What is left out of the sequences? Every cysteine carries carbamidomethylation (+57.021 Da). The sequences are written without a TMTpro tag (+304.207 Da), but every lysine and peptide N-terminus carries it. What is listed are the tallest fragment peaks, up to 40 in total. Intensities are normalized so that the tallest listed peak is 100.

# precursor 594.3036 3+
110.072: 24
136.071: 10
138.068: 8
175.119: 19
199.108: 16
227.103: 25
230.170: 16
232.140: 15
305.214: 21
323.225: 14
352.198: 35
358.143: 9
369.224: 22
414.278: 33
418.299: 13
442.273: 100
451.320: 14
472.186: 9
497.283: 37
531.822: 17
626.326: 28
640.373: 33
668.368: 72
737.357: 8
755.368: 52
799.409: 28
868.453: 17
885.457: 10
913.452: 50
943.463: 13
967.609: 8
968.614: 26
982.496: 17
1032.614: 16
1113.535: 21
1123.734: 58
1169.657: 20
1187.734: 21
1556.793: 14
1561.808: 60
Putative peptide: HPEMNIEEGAPPR, firm
Share of listed intensity explained: 67%
Protein: Nucleolar transcription factor 1 (UBTF, A0A9F5MXQ4)
Measured neutral mass: 1779.889 Da
Explained peaks: 110.072 Imm-H, 175.119 y1, 199.108 PE-28 internal, 227.103 PE internal, 305.214 tag ion, 352.198 y3-17, 358.143 PEM internal, 369.224 y3, 414.278 a1, 442.273 b1, 472.186 PEMN internal, 497.283 y5, 626.326 y6, 640.373 a3, 668.368 b3, 737.357 y7-18, 755.368 y7, 799.409 b4, 868.453 y8, 885.457 a5, 913.452 b5, 982.496 y9, 1113.535 y10

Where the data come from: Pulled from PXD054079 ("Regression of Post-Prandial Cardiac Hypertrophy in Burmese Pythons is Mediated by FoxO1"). Origin (species): Python bivittatus. Peptides were produced with trypsin as the protease. Spectra from Q Exactive HF-X. Fragments with a clear isotope pattern were recalculated as singly charged ions.